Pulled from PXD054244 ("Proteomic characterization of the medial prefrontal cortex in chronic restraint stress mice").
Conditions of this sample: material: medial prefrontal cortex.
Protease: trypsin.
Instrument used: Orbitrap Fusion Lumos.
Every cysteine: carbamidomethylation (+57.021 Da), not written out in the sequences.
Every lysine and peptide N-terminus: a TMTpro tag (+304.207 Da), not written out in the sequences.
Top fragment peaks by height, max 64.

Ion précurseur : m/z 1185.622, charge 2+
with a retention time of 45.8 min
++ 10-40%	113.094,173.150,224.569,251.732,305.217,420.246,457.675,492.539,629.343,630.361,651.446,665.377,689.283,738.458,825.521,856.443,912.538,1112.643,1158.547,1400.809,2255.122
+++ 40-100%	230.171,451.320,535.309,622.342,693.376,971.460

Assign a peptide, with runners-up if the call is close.
  TESAYDWTSLSSSSIK [0.99]

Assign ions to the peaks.
  451.320 y1
  651.446 y3
  738.458 y4
  912.538 y6
  1112.643 y8
  535.309 b2
  622.342 b3
  693.376 b4
  856.443 b5
  971.460 b6
  305.217 cleaved tag